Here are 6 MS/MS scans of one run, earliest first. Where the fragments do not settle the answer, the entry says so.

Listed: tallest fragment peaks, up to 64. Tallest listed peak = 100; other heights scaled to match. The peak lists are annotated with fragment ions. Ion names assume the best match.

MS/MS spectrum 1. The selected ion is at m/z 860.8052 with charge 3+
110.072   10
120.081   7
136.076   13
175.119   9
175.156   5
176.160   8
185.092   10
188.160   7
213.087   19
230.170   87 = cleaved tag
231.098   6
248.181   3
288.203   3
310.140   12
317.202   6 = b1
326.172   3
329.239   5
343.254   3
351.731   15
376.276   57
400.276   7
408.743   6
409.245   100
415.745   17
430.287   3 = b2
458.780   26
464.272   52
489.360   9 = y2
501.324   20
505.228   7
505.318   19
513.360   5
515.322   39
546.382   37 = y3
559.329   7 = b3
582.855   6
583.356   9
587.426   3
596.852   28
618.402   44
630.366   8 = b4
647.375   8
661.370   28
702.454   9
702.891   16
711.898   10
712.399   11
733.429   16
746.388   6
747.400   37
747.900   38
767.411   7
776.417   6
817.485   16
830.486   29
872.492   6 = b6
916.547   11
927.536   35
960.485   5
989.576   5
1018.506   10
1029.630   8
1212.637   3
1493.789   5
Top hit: [TMT6plex]-SLEAIEEK[TMT6plex]ESSEEN[Deamidated]GK[TMT6plex]L (prob. 45%); alternatively [TMT6plex]-SLEAIEEK[TMT6plex]ESSEENGK[TMT6plex]L picked at isotope +1 (prob. 25%)
A deamidated peptide is hard to tell from a heavier isotope of the unmodified one.

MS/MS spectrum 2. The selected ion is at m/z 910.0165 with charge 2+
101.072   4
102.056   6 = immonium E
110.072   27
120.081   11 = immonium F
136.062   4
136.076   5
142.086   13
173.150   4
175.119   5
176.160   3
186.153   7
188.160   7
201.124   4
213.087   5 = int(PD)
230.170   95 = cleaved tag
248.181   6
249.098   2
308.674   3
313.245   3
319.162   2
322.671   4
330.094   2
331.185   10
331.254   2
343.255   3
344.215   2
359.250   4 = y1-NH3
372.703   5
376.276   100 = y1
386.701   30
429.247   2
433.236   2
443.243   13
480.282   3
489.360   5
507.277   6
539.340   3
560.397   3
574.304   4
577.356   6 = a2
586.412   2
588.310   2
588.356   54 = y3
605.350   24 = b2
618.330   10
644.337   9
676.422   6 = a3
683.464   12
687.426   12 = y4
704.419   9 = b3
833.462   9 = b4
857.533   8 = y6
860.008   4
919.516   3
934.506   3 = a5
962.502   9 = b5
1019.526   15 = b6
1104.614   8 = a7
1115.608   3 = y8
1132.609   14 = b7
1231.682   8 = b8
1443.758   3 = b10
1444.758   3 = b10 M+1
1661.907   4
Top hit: [TMT6plex]-FK[Succinyl]VEEGIVPDK[TMT6plex] (prob. 90%)
Modifications: a TMT 6/10/11-plex tag on the N-terminus, succinylation on K2 and a TMT 6/10/11-plex tag on K11
Explained intensity: 63%
Bond coverage: 8 of 10
Protein's organism: Mus musculus
Residues whose order the peaks leave open: F1-K2, P9-D10

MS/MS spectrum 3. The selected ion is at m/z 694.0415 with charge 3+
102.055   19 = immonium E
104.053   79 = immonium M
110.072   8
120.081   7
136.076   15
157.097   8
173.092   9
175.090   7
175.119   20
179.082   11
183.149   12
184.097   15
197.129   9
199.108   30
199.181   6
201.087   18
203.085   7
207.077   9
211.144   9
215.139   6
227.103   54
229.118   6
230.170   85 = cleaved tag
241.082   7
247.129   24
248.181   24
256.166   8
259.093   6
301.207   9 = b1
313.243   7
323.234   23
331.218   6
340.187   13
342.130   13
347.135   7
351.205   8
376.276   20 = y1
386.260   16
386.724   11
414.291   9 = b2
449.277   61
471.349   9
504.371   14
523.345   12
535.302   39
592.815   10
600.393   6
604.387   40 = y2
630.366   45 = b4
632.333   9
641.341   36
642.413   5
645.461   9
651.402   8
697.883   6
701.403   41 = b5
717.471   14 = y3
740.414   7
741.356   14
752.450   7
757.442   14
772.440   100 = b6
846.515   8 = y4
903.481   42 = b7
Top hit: [TMT6plex]-AITDAAMMAEELK[Succinyl]K[TMT6plex] (prob. 90%)
Modifications: a TMT 6/10/11-plex tag on the N-terminus, succinylation on K13 and a TMT 6/10/11-plex tag on K14
Explained intensity: 42%
Bond coverage: 10 of 13
Residues whose order the peaks leave open: T3-D4, M8-E10

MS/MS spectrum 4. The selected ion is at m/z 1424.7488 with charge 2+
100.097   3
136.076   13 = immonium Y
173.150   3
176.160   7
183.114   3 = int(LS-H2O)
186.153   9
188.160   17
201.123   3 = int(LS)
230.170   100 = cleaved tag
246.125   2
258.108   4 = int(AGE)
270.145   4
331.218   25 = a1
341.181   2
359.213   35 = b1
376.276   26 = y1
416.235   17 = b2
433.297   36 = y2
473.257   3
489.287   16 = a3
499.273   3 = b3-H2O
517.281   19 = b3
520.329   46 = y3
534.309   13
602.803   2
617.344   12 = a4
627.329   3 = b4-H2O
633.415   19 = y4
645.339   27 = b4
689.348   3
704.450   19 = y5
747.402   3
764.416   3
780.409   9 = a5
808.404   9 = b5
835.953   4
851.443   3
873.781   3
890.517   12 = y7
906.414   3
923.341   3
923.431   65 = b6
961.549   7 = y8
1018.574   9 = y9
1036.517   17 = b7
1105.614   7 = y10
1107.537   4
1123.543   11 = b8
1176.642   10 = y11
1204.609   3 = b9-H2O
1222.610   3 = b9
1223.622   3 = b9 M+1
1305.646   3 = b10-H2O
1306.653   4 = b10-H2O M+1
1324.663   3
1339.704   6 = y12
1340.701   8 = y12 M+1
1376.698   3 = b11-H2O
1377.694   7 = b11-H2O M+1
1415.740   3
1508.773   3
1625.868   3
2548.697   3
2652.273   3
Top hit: [TMT6plex]-EGTQYDLSVTALYASGAGEALSGK[TMT6plex] picked at isotope +2 (prob. 99%)
Modifications: a TMT 6/10/11-plex tag on the N-terminus and a TMT 6/10/11-plex tag on K24
Explained intensity: 85%
Bond coverage: 20 of 23
Protein's organism: Mus musculus
Residues whose order the peaks leave open: T10-L12, G18-E19

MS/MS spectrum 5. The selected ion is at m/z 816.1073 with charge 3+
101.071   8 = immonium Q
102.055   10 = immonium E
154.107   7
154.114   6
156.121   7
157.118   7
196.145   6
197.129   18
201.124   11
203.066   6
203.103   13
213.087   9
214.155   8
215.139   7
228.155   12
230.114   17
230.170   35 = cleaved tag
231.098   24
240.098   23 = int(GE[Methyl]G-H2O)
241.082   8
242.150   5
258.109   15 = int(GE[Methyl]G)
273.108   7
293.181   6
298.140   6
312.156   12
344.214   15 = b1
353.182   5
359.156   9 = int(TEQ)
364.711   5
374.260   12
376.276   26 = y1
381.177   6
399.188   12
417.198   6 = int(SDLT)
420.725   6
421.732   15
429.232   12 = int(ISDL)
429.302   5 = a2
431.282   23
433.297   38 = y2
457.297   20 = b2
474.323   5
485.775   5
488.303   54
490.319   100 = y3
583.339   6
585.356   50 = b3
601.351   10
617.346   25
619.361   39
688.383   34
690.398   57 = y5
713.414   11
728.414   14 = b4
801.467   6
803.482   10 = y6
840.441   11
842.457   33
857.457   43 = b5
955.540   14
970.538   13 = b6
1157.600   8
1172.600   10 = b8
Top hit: [TMT6plex]-NLQE[Methyl]EISDLTEQLGE[Methyl]GGK[TMT6plex] (prob. 90%)
Modifications: a TMT 6/10/11-plex tag on the N-terminus, methylation on E4, methylation on E15 and a TMT 6/10/11-plex tag on K18
Explained intensity: 49%
Bond coverage: 12 of 17
Protein's organism: Mus musculus
Residues whose order the peaks leave open: S7-D8, L9-Q12, G14-E15

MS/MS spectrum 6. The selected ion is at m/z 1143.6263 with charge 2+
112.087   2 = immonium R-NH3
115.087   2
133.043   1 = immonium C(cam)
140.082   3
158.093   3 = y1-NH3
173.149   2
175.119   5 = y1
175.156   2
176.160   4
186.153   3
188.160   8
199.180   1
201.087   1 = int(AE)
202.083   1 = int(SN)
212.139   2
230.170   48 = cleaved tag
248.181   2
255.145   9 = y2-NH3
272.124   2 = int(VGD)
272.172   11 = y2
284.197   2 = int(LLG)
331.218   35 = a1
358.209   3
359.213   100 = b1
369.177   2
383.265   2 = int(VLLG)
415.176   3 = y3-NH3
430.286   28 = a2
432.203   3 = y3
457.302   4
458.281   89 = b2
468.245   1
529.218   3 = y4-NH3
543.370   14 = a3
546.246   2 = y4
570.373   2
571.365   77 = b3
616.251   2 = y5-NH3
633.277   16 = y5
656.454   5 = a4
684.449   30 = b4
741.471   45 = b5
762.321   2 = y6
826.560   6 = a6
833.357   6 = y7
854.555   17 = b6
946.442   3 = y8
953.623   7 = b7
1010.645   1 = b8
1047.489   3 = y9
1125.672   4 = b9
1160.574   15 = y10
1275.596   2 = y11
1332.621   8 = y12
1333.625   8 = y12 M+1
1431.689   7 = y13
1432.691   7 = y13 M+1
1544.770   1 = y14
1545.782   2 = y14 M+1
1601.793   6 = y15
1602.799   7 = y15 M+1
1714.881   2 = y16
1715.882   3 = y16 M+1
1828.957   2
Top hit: [TMT6plex]-EVLLGIVGDLTIAESNC[Carbamidomethyl]PR picked at isotope +1 (prob. 99%)
Modifications: a TMT 6/10/11-plex tag on the N-terminus and carbamidomethylation on C17
Explained intensity: 94%
Bond coverage: 18 of 18
Protein's organism: Mus musculus
Residues whose order the peaks leave open: none

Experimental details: Species of origin: Mus musculus. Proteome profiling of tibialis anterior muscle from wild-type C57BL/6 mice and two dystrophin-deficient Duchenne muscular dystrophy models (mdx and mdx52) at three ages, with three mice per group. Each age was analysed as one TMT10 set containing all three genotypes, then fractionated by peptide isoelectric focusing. Sample details: strain: C57BL/6 background; material: tibialis anterior muscle; health: mixed: healthy and Duchenne muscular dystrophy models; time: 80 weeks of age; multiplexed genotypes: wild type, mdx, mdx52 (3 mice each); fraction: IEF fraction 20. Cleavage enzyme: trypsin. Fragmentation: HCD; instrument: Q Exactive.